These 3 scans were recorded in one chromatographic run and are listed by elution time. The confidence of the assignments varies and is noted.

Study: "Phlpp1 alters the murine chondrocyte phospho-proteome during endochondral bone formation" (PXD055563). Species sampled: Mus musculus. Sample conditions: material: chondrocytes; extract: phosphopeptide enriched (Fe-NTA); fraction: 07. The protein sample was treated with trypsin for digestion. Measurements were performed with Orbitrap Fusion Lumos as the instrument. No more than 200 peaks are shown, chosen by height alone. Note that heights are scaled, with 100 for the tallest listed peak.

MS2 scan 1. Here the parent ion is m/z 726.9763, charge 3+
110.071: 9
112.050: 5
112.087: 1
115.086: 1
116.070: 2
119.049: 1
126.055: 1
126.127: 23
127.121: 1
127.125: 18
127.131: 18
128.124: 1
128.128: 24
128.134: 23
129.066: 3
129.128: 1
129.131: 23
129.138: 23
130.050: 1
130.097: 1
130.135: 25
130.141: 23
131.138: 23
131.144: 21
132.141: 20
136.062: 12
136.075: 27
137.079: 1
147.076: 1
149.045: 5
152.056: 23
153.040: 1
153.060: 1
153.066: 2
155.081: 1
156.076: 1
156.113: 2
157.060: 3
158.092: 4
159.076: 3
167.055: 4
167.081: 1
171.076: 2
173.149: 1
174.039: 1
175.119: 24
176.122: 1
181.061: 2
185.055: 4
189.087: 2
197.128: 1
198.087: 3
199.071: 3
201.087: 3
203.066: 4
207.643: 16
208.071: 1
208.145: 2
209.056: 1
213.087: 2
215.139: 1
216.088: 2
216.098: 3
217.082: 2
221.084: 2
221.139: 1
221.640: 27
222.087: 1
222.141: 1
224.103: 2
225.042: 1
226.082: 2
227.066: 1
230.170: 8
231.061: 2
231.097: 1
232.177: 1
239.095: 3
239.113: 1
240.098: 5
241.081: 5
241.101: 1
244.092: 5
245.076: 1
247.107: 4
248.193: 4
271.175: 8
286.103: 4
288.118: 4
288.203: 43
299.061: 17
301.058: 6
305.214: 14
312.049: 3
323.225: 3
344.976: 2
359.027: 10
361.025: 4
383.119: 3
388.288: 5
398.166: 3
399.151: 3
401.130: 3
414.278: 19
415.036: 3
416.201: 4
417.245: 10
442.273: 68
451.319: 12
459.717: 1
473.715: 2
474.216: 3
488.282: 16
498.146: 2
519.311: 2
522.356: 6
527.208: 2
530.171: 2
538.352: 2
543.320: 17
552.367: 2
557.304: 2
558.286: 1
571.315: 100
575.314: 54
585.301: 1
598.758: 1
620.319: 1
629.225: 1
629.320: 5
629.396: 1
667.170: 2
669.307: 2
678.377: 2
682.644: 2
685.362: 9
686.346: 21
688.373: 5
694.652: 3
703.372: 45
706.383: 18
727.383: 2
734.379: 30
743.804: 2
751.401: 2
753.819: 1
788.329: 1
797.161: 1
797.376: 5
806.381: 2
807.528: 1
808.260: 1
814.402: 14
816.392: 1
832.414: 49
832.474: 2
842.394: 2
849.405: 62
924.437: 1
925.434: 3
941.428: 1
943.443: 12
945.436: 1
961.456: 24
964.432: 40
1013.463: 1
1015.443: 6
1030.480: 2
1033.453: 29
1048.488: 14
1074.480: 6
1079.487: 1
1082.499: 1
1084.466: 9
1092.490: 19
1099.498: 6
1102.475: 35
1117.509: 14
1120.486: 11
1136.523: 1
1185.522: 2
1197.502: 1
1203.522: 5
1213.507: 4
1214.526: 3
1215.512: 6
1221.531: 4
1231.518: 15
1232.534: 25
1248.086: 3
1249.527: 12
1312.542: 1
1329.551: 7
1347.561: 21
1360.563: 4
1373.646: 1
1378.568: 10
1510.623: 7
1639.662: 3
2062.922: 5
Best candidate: [+304.2071]-HEYDDS[+79.9663]SEEQSAEIR (0.95)
Bond coverage: 14 of 14
Fragment annotation: 110.071: immonium H | 112.087: immonium R-NH3 | 126.127: tag reporter | 127.121: tag reporter | 127.125: tag reporter | 127.131: tag reporter | 128.124: tag reporter | 128.128: tag reporter | 128.134: tag reporter | 129.128: tag reporter | 129.131: tag reporter | 129.138: tag reporter | 130.135: tag reporter | 130.141: tag reporter | 131.138: tag reporter | 131.144: tag reporter | 132.141: tag reporter | 136.075: immonium Y | 137.079: immonium Y 13C | 158.092: y1-NH3 | 159.076: int. SA | 175.119: y1 | 176.122: y1 13C | 189.087: int. SE-CO | 198.087: int. QS-H2O | 199.071: int. SE-H2O | 201.087: int. AE | 203.066: int. DD-CO | 216.098: int. QS | 217.082: int. SE | 221.640: b1 2+ | 222.141: b1 2+ 13C | 231.061: int. DD | 271.175: y2-NH3 | 288.118: int. SAE | 288.203: y2 | 305.214: cleaved tag | 414.278: a1 | 416.201: b4-H2O 2+ | 417.245: y3 | 442.273: b1 | 473.715: b5-H2O 2+ | 474.216: b5-H2O 2+ 13C | 488.282: y4 | 543.320: a2 | 557.304: y5-H2O | 558.286: y5-NH3 | 571.315: b2 | 575.314: y5 | 685.362: y6-H2O | 686.346: y6-NH3 | 703.372: y6 | 706.383: a3 | 734.379: b3 | 753.819: b10-H3PO4 2+ | 814.402: y7-H2O | 832.414: y7 | 849.405: b4 | 943.443: y8-H2O | 961.456: y8 | 964.432: b5 | 1030.480: y9-H2O | 1033.453: b6-H3PO4 | 1048.488: y9 | 1117.509: y10-H3PO4 | 1120.486: b7-H3PO4 | 1232.534: y11-H3PO4 | 1249.527: b8-H3PO4 | 1347.561: y12-H3PO4 | 1378.568: b9-H3PO4 | 1510.623: y13-H3PO4 | 1639.662: y14-H3PO4

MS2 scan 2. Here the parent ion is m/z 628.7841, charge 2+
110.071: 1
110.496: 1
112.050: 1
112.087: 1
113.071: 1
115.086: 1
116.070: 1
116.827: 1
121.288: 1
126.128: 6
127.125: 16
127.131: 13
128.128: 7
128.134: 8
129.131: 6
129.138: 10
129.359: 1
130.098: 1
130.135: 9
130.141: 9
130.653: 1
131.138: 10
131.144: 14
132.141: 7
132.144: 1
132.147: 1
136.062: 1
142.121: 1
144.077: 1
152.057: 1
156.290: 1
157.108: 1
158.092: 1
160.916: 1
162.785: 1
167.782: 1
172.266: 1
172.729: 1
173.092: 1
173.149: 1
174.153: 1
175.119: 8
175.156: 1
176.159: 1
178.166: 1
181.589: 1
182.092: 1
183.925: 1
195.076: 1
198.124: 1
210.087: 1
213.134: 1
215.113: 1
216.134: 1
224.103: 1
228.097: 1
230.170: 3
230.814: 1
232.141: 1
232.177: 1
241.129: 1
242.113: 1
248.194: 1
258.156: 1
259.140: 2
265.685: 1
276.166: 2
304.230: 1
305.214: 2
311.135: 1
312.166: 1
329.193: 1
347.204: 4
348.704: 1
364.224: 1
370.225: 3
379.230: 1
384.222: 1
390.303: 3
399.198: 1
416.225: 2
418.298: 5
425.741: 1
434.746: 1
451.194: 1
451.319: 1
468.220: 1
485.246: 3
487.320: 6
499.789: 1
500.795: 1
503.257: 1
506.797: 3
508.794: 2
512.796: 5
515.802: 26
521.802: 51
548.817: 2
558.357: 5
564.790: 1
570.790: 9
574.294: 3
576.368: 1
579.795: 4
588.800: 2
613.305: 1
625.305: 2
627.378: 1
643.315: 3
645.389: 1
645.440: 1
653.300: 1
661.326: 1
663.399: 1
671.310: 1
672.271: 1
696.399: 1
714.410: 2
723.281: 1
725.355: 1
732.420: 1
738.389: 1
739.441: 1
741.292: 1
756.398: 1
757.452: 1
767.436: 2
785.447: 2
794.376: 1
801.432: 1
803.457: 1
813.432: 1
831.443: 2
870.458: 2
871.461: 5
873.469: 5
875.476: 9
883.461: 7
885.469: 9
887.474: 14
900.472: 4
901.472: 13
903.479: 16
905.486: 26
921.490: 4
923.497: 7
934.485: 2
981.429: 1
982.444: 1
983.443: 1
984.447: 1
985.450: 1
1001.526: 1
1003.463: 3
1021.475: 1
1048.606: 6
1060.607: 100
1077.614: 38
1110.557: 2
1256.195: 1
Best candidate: [+304.2071]-IS[+79.9663]ASS[+79.9663]ATR (0.90)
Bond coverage: 5 of 7
Fragment annotation: 112.087: immonium R-NH3 | 126.128: tag reporter | 127.125: tag reporter | 127.131: tag reporter | 128.128: tag reporter | 128.134: tag reporter | 129.131: tag reporter | 129.138: tag reporter | 130.135: tag reporter | 130.141: tag reporter | 131.138: tag reporter | 131.144: tag reporter | 132.141: tag reporter | 132.144: tag reporter | 132.147: tag reporter | 157.108: y1-H2O | 158.092: y1-NH3 | 175.119: y1 | 258.156: y2-H2O | 259.140: y2-NH3 | 276.166: y2 | 305.214: cleaved tag | 329.193: y3-H2O | 347.204: y3 | 390.303: a1 | 416.225: y4-H3PO4 | 418.298: b1 | 487.320: b2-H3PO4 | 503.257: y5-H3PO4 | 558.357: b3-H3PO4 | 574.294: y6-H3PO4 | 579.795: precursor-H3PO4 2+ | 645.389: b4-H3PO4 | 672.271: y6 | 725.355: b4-H2O | 741.292: y7-H3PO4

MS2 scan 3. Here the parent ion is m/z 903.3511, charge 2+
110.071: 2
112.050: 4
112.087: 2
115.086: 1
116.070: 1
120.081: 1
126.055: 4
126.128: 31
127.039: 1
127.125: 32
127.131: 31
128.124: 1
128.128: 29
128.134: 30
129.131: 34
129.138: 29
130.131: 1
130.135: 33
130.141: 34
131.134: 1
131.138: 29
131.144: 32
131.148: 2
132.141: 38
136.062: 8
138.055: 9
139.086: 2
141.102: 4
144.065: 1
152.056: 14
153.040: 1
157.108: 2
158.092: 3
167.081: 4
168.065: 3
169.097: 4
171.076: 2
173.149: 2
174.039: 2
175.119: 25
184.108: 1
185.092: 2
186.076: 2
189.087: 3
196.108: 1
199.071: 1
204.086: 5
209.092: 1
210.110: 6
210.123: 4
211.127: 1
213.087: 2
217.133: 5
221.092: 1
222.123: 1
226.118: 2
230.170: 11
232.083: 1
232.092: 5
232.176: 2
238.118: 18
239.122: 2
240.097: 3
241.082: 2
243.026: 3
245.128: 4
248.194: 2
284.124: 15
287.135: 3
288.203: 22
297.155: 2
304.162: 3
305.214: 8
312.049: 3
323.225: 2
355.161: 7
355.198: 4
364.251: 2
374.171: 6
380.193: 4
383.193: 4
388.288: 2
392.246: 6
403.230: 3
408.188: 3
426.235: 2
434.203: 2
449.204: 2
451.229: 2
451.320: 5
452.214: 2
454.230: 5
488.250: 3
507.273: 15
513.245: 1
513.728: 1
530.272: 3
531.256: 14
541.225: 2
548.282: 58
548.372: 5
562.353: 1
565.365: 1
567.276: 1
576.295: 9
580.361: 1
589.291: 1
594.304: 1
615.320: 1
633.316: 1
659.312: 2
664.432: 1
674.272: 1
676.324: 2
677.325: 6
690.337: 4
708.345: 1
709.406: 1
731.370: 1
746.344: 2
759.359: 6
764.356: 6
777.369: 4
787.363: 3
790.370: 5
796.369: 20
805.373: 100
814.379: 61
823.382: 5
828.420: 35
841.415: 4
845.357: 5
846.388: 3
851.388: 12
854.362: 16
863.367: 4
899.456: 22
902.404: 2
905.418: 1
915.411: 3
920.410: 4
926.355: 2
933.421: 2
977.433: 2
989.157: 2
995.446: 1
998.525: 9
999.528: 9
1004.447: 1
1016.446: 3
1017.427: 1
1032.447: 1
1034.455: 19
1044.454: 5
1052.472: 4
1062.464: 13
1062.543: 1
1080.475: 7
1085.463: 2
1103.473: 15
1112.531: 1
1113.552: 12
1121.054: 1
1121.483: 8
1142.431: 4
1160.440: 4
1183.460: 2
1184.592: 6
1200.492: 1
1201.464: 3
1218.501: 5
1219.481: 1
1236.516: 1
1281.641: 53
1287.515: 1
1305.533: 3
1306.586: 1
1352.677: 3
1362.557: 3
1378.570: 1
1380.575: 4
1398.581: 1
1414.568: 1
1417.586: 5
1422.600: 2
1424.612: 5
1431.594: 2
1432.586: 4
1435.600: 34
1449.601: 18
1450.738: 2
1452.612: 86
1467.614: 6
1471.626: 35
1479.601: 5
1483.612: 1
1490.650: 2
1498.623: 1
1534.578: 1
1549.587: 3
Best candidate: [+304.2071]-SDS[+79.9663]GGS[+79.9663]SSEPFER (0.75); or [+304.2071]-SDS[+79.9663]GGSS[+79.9663]SEPFER (0.20)
Fragment annotation (top candidate): 112.087: immonium R-NH3 | 120.081: immonium F | 126.128: tag reporter | 127.125: tag reporter | 127.131: tag reporter | 128.124: tag reporter | 128.128: tag reporter | 128.134: tag reporter | 129.131: tag reporter | 129.138: tag reporter | 130.131: tag reporter | 130.135: tag reporter | 130.141: tag reporter | 131.134: tag reporter | 131.138: tag reporter | 131.144: tag reporter | 131.148: tag reporter | 132.141: tag reporter | 157.108: y1-H2O | 158.092: y1-NH3 | 175.119: y1 | 287.135: y2-NH3 | 304.162: y2 | 305.214: cleaved tag | 364.251: a1 | 374.171: y6-NH3 2+ | 392.246: b1 | 434.203: y3-NH3 | 451.229: y3 | 507.273: b2 | 530.272: y4-H2O | 531.256: y4-NH3 | 548.282: y4 | 576.295: b3-H3PO4 | 633.316: b4-H3PO4 | 659.312: y5-H2O | 674.272: b3 | 677.325: y5 | 690.337: b5-H3PO4 | 746.344: y6-H2O | 764.356: y6 | 851.388: y7 | 854.362: precursor-H3PO4 2+ | 920.410: y8-H3PO4 | 977.433: y9-H3PO4 | 1034.455: y10-H3PO4 | 1160.440: b9-H3PO4